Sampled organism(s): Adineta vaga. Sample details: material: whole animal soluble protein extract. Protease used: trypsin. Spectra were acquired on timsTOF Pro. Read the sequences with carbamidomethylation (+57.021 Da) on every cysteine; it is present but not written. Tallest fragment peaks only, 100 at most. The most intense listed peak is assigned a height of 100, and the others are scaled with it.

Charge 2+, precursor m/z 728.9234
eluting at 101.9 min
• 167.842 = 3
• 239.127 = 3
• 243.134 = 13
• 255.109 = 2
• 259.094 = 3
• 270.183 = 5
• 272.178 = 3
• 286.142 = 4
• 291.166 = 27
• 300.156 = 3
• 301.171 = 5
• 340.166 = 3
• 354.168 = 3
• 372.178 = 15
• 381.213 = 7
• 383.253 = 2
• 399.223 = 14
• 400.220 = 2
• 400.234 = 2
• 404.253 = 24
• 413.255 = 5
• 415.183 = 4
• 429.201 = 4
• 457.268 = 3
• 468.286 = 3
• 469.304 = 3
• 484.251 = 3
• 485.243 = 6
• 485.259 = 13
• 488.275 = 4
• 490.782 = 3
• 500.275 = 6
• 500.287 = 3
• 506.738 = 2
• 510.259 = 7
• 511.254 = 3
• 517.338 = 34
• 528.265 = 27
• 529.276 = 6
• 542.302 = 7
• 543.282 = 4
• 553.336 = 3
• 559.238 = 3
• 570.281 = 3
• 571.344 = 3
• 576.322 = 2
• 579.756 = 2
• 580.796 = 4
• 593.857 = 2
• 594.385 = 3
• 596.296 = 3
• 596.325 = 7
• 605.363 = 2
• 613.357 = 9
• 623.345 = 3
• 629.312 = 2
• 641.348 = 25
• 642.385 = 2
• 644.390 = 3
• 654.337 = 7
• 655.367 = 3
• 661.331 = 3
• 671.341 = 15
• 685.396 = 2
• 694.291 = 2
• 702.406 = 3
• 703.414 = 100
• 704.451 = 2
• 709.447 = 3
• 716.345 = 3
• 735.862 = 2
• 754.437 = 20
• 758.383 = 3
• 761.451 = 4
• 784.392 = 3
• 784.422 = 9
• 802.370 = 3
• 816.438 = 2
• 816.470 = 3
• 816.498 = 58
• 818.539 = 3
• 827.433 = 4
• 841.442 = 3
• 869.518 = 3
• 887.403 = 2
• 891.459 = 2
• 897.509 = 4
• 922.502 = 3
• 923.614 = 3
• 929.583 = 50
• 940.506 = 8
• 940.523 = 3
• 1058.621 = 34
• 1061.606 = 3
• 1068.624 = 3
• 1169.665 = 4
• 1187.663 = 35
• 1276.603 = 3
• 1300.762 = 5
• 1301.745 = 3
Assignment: unknown